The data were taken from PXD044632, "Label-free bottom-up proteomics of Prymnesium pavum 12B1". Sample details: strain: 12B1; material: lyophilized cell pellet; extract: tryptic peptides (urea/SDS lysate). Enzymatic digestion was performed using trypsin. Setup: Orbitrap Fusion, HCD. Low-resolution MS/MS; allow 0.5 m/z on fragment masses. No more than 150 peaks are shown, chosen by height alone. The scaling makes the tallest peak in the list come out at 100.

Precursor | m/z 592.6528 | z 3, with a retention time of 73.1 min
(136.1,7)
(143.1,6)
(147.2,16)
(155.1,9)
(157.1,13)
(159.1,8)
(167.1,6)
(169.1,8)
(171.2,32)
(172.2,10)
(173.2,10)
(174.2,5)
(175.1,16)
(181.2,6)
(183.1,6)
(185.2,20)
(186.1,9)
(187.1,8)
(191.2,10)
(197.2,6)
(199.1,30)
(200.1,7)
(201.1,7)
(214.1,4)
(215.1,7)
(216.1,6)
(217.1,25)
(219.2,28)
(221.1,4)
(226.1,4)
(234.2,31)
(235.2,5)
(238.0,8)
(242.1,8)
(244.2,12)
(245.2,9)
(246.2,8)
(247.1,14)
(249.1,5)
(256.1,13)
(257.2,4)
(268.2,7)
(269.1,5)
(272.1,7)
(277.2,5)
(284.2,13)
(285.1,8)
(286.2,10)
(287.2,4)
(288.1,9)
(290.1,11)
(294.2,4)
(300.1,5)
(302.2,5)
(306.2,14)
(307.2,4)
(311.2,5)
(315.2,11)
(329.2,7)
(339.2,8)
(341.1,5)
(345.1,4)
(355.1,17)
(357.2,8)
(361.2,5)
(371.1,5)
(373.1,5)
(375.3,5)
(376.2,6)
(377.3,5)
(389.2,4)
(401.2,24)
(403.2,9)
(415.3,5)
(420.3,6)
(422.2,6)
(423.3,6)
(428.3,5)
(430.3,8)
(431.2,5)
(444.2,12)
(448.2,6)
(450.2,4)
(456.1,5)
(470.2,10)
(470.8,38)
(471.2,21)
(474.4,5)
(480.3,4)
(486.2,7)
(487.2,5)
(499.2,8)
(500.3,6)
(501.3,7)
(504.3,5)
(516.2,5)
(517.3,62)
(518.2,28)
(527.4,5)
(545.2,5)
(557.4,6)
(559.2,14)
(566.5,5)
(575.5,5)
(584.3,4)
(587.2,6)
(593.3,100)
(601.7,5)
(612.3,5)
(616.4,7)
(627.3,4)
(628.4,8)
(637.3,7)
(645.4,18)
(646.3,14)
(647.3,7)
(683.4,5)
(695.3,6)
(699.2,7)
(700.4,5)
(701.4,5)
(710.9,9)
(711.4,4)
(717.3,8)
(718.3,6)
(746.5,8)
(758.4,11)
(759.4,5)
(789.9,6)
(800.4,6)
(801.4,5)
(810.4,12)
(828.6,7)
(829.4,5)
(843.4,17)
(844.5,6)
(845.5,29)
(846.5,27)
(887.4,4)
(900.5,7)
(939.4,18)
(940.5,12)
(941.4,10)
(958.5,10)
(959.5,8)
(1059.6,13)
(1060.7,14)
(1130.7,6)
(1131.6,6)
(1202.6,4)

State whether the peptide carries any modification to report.
No, there is none to report.

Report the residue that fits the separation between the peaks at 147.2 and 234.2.
Measured gap 87.0 versus residue mass 87.0: a match to serine (S).

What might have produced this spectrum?
TPSAFAAATISLKPGESK (confidence 99%)

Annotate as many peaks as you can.
147.2 y1; 234.2 y2; 420.3 y4; 517.3 y5; 645.4 y6; 758.4 y7; 845.5 y8; 958.5 y9; 1059.6 y10; 1130.7 y11; 199.1 b2; 286.2 b3; 357.2 b4; 504.3 b5; 717.3 b8; 217.1 y2-NH3; 403.2 y4-NH3; 499.2 y5-H2O; 627.3 y6-H2O; 268.2 b3-H2O; 339.2 b4-H2O; 171.2 a2; 518.2 y5 iso1; 759.4 y7 iso1

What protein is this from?
Uncharacterized protein (AB1Y20_020885, A0AB34JUU1), residues 357 to 374.